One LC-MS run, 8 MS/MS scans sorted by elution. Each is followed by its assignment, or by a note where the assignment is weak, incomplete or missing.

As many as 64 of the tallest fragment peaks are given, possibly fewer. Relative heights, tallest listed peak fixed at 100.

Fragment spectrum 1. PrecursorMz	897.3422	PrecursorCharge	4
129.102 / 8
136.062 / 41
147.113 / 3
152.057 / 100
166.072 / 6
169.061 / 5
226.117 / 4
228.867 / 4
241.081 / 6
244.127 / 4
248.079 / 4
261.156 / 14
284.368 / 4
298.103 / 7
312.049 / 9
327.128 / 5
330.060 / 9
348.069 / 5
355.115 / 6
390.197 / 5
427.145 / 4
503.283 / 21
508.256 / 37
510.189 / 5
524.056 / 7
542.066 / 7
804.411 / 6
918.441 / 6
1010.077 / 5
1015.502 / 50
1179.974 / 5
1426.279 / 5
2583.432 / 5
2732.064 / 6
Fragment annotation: {"y1 +K": 147.113, "y2 +N": 261.156, "y3 +E": 390.197, "y4 +L": 503.283, "y7 +DSV": 804.411, "y9 +PN": 1015.502, "y9++": 508.256, "y1-H2O": 129.102, "y2-NH3": 244.127, "b2-H2O": 169.061, "b3-H2O": 298.103, "b4-H2O": 427.145, "internal-PND": 327.128}
Putative peptide: EGEETEGS[Phospho]EEDDKENDKT[Phospho]EEMPNDSVLENK [very low]; else EGEET[Phospho]EGS[Phospho]EEDDKENDKTEEMPNDSVLENK [very low]; else EGEET[Phospho]EGSEEDDKENDKT[Phospho]EEMPNDSVLENK [very low]
Too few site-determining ions to place the modification firmly.
Precursor neutral mass: 3585.340 Da

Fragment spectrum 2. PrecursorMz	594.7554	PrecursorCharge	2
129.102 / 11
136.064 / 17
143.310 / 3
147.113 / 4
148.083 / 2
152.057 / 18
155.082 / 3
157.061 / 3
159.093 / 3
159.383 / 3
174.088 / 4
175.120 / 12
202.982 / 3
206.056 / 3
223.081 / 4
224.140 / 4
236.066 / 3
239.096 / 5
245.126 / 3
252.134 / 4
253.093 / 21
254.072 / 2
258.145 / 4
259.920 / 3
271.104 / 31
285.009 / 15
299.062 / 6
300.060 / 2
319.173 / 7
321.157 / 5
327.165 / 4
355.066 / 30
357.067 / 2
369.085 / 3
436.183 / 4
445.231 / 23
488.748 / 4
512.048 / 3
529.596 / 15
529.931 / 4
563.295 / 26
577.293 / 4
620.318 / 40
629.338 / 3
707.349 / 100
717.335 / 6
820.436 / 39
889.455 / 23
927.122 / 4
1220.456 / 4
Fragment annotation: {"y1 +R": 175.120, "y3 +GS": 319.173, "y5 +PF": 563.295, "y6 +G": 620.318, "y7 +S": 707.349, "y8 +I": 820.436, "b3 +NSS[Phospho]": 369.085, "y2-NH3": 245.126, "y9-H3PO4": 889.455, "y9-H3PO4++": 445.231, "y10-H3PO4++": 488.748, "b3-H3PO4": 271.104, "a2": 174.088, "internal-GP": 155.082, "internal-ISG": 258.145}
Putative peptide: NSS[Phospho]ISGPFGSR [high]; else NS[Phospho]SISGPFGSR [very low]
Too few site-determining ions to place the modification firmly.
Chemical formula: C46H74N15O20P
Calculated mass: 1187.4972 Da
Backbone bonds with an ion: 6 of 10
Precursor neutral mass: 1187.496 Da

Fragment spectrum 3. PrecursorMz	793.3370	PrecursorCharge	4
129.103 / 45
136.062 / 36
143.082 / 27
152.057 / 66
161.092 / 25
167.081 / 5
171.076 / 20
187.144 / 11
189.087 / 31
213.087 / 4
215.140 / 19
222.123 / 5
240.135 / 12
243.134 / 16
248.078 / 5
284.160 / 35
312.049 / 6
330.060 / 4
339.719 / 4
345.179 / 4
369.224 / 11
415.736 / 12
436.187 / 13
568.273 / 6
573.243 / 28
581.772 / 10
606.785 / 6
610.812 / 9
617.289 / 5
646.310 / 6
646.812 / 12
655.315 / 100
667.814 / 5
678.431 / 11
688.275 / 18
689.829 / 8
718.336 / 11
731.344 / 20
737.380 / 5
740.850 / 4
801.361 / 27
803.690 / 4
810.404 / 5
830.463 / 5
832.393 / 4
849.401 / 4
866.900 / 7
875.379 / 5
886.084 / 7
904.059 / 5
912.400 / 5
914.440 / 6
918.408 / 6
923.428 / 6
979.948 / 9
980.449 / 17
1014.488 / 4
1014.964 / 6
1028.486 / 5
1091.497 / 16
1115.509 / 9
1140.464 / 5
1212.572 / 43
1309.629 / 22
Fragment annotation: {"y3 +C[Carbamidomethyl]EK": 436.187, "y4 +H": 573.243, "y5 +D": 688.275, "y6 +I": 801.361, "y7 +I": 914.440, "y8 +N": 1028.486, "y9 +S": 1115.509, "y10 +P": 1212.572, "y10++": 606.785, "y11 +P": 1309.629, "y11++": 655.315, "b2 +ST": 189.087, "b25+++": 912.400, "y1-H2O": 129.103, "y11-H2O++": 646.310, "y11-NH3++": 646.812, "y12-H3PO4++": 689.829, "b2-H2O": 171.076, "b3-H2O": 284.160, "a2": 161.092, "internal-AA": 143.082, "internal-TL-CO": 187.144, "internal-TL": 215.140, "internal-LE": 243.134, "internal-SEK": 345.179}
Putative peptide: STLESEKPGS[Phospho]PEAAETS[Phospho]PPSNIIDHC[Carbamidomethyl]EK [low]; else STLES[Phospho]EKPGSPEAAETS[Phospho]PPSNIIDHC[Carbamidomethyl]EK [very low]; else STLES[Phospho]EKPGS[Phospho]PEAAETSPPSNIIDHC[Carbamidomethyl]EK [very low]
Too few site-determining ions to place the modification firmly.
Precursor neutral mass: 3169.319 Da

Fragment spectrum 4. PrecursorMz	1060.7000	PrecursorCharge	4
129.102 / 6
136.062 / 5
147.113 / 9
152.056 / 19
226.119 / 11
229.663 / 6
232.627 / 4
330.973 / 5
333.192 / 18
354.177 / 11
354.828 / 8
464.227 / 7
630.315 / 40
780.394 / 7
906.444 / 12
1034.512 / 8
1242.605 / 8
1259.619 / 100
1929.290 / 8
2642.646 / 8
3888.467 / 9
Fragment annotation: {"y1 +K": 147.113, "y2 +W": 333.192, "y3 +M": 464.227, "y7": 906.444, "y8 +Q": 1034.512, "y10 +PQ": 1259.619, "y10++": 630.315, "y1-H2O": 129.102, "y10-NH3": 1242.605, "internal-QP": 226.119, "internal-QPQ": 354.177}
Putative peptide: YGTELNQGDM[Oxidation]KPPS[Phospho]YDSDEGNETEVQPQQNSQLMWK [very low]; else YGTELNQGDM[Oxidation]KPPSYDS[Phospho]DEGNETEVQPQQNSQLMWK [very low]; else YGTELNQGDM[Oxidation]KPPSYDSDEGNET[Phospho]EVQPQQNSQLMWK [very low]; else YGT[Phospho]ELNQGDM[Oxidation]KPPSYDSDEGNETEVQPQQNSQLMWK [very low]
Too few site-determining ions to place the modification firmly.
Precursor neutral mass: 4238.771 Da

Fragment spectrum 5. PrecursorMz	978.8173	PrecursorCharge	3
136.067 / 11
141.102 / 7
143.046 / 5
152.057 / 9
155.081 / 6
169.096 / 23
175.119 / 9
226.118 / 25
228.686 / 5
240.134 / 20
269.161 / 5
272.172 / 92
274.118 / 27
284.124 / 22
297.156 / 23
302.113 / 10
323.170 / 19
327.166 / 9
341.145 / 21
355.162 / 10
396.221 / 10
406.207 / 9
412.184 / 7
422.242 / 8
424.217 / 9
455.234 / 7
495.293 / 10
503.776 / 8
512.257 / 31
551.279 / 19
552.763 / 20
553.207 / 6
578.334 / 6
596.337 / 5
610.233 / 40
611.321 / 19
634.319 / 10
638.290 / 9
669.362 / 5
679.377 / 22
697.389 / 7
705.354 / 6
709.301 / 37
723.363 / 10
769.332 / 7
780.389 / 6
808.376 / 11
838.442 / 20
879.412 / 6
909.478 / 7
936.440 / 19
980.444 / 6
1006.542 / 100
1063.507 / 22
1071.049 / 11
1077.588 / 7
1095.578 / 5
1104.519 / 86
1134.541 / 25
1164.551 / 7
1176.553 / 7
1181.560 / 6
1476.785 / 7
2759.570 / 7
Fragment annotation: {"y1 +R": 175.119, "y2 +P": 272.172, "y5 +GGS[Phospho]": 553.207, "y6 +G": 610.233, "y7 +V": 709.301, "y8 +V": 808.376, "y9 +A": 879.412, "y10 +G": 936.440, "y12 +PA": 1104.519, "y12++": 552.763, "b6": 495.293, "b7 +T": 596.337, "b8 +T": 697.389, "b17": 1476.785, "y5-H3PO4": 455.234, "y6-H3PO4": 512.257, "y7-H3PO4": 611.321, "y10-H3PO4": 838.442, "y11-H3PO4": 909.478, "y12-H3PO4": 1006.542, "y12-H3PO4++": 503.776, "y13-H3PO4": 1077.588, "b7-H2O": 578.334, "b8-H2O": 679.377, "internal-PA-CO": 141.102, "internal-PG": 155.081, "internal-PA": 169.096, "internal-AGP": 226.118, "internal-PAA": 240.134, "internal-PAD": 284.124, "internal-AGPA": 297.156, "internal-TAGP": 327.166, "internal-GPAD": 341.145, "internal-PADA": 355.162, "internal-PAGAV": 396.221, "internal-PGPGL": 422.242, "internal-PGPGLE": 551.279}
Putative peptide: AALPAATTPGPGLETAGPADAPAGAVVGGGS[Phospho]PR [high]
Chemical formula: C123H201N36O45P
Calculated mass: 2933.4284 Da
Backbone bonds with an ion: 13 of 32
Precursor neutral mass: 2933.430 Da

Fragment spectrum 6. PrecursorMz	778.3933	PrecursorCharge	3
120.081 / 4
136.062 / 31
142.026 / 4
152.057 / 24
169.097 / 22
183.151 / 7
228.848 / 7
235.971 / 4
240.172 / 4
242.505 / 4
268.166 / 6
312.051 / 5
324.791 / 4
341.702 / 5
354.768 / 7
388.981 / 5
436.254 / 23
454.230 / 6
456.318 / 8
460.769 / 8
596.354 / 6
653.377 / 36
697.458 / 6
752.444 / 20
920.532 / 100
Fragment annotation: {"y5": 596.354, "y6 +G": 653.377, "y7 +V": 752.444, "y9 +PA": 920.532, "y9++": 460.769, "b2-H3PO4": 169.097, "b5-H3PO4": 436.254, "internal-PGL": 268.166, "internal-PNLE": 454.230}
Putative peptide: VS[Phospho]PGLPSPNLENGAPAVGPVQPR [high]; else VSPGLPS[Phospho]PNLENGAPAVGPVQPR [very low]
Too few site-determining ions to place the modification firmly.
Chemical formula: C99H162N29O34P
Calculated mass: 2332.1577 Da
Backbone bonds with an ion: 4 of 22
Precursor neutral mass: 2332.158 Da

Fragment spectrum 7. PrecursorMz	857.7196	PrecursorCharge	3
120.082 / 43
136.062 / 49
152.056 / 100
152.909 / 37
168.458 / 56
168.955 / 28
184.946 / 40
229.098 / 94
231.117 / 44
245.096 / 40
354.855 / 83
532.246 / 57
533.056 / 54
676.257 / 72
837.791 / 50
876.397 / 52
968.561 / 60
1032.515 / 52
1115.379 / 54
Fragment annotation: {"y5": 532.246, "y8 +IC[Carbamidomethyl]A": 876.397, "b2 +VM": 231.117}
Putative peptide: VMTIPYQPM[Oxidation]PASS[Phospho]PVIC[Carbamidomethyl]AGGQDR [very low]; else VMTIPYQPM[Oxidation]PAS[Phospho]SPVIC[Carbamidomethyl]AGGQDR [very low]; else VMTIPY[Phospho]QPM[Oxidation]PASSPVIC[Carbamidomethyl]AGGQDR [very low]
Too few site-determining ions to place the modification firmly.
Precursor neutral mass: 2570.137 Da

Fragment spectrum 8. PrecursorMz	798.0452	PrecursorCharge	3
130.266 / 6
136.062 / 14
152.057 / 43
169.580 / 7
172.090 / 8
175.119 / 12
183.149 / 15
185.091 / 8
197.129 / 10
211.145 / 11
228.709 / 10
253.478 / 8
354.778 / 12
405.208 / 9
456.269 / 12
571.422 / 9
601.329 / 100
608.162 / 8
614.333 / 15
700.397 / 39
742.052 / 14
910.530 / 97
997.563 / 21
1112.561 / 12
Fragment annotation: {"y1 +R": 175.119, "y3 +ET": 405.208, "y5 +PV": 601.329, "y6 +V": 700.397, "y8 +PL": 910.530, "y9 +S": 997.563, "internal-PL-CO": 183.149, "internal-SP": 185.091, "internal-VP": 197.129, "internal-PL": 211.145}
Putative peptide: QLMNQS[Phospho]QNEELSPLVPVETR [moderate]; else QLMNQSQNEELS[Phospho]PLVPVETR [very low]
Too few site-determining ions to place the modification firmly.
Precursor neutral mass: 2391.114 Da

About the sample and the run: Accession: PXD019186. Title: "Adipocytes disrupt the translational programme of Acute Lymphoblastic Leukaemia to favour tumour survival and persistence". Sample organism: Homo sapiens. Experimental condition: strain: Nalm-6; material: leukaemia cells isolated from co-culture; health: acute lymphoblastic leukaemia; medium: RPMI 1640 with 10% FBS; extract: phosphopeptides (TiO2 enrichment). Proteins were cut into peptides with trypsin. The measurements were made on Q Exactive.